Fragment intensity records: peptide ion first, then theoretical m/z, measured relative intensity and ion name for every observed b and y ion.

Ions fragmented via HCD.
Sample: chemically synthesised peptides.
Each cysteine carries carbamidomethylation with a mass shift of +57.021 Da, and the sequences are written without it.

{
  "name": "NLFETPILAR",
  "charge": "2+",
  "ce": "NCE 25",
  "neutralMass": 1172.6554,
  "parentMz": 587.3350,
  "moz": [175.119, 228.134, 246.156, 335.716, 359.240, 375.203, 473.771, 504.245, 530.313, 569.377, 605.293, 670.425, 799.467, 928.514, 946.536],
  "RelativeIntensity": [2, 50, 2, 2, 2, 30, 5, 6, 2, 37, 4, 32, 53, 5, 100],
  "ann": ["y1", "b2", "y2", "y6^2+", "y3", "b3", "y8^2+", "b4", "y9^2+", "y5", "b5", "y6", "y7", "b8", "y8"]
}

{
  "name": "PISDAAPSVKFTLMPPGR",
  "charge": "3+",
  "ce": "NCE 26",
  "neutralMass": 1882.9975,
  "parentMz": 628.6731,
  "moz": [175.119, 211.144, 298.176, 413.203, 426.246, 484.240, 523.794, 555.277, 557.286, 607.824, 664.366, 665.371, 670.370, 700.890, 736.408, 771.418, 793.922, 837.438, 838.430, 855.450, 893.980, 918.487, 966.525, 1046.582, 1329.735],
  "RelativeIntensity": [2, 22, 5, 5, 33, 4, 4, 15, 18, 3, 3, 22, 9, 8, 10, 13, 8, 100, 33, 3, 14, 13, 2, 4, 3],
  "ann": ["y1", "b2", "b3", "b4", "y4", "b5", "y9^2+", "b6", "y5", "b12^2+", "b13^2+", "y12^2+", "y6", "y13^2+", "y14^2+", "y7", "y15^2+", "y16^2+", "b9", "b17^2+", "y17^2+", "y8", "b10", "y9", "y12"]
}

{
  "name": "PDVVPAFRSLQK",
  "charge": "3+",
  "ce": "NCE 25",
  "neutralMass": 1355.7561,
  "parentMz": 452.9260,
  "moz": [147.113, 213.087, 312.155, 411.224, 473.777, 485.261, 523.311, 541.803, 572.846, 579.314, 605.833, 630.359, 778.457, 849.494, 946.547],
  "RelativeIntensity": [10, 28, 23, 12, 100, 2, 29, 3, 30, 1, 3, 60, 2, 2, 22],
  "ann": ["y1", "b2", "b3", "b4", "y8^2+", "b9^2+", "y9^2+", "b10^2+", "y10^2+", "b6", "b11^2+", "y11^2+", "y6", "y7", "y8"]
}

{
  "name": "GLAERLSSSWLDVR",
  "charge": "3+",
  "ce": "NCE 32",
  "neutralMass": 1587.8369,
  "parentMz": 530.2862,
  "moz": [171.113, 175.119, 242.150, 251.653, 274.187, 344.692, 389.214, 502.298, 527.294, 609.833, 640.378, 674.354, 688.378, 709.873, 727.410, 775.410, 814.442, 862.442, 901.474, 949.474, 1062.558, 1087.553],
  "RelativeIntensity": [14, 6, 2, 1, 78, 2, 18, 26, 2, 4, 2, 13, 14, 100, 4, 6, 7, 6, 13, 3, 2, 5],
  "ann": ["b2", "y1", "b3", "y4^2+", "y2", "y5^2+", "y3", "y4", "b5", "y10^2+", "b6", "y11^2+", "y5", "y12^2+", "b7", "y6", "b8", "y7", "b9", "y8", "y9", "b10"]
}

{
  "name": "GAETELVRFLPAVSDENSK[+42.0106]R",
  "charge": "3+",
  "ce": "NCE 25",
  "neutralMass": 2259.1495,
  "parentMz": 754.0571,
  "moz": [129.066, 175.119, 258.108, 345.224, 359.156, 428.730, 432.257, 439.204, 488.199, 488.738, 502.264, 546.299, 558.806, 572.783, 601.283, 607.332, 629.325, 642.851, 675.342, 692.385, 700.351, 735.901, 780.910, 790.369, 830.444, 856.452, 877.401, 886.986, 951.508, 976.469, 1002.031, 1003.521, 1047.506, 1066.553, 1116.605, 1144.559, 1284.695, 1383.763],
  "RelativeIntensity": [5, 2, 4, 2, 2, 26, 6, 4, 2, 6, 14, 12, 18, 91, 2, 11, 4, 16, 14, 13, 2, 5, 14, 21, 16, 14, 70, 16, 15, 22, 21, 35, 10, 4, 80, 100, 14, 6],
  "ann": ["b2", "y1", "b3", "y2", "b4", "b8^2+", "y3", "y7^2+", "b5", "y8^2+", "b9^2+", "y4", "b10^2+", "y10^2+", "b6", "b11^2+", "y11^2+", "b12^2+", "y5", "b13^2+", "b7", "b14^2+", "y13^2+", "y6", "y14^2+", "b8", "y7", "y15^2+", "y16^2+", "y8", "y17^2+", "b9", "y9", "y18^2+", "b10", "y10", "b12", "b13"]
}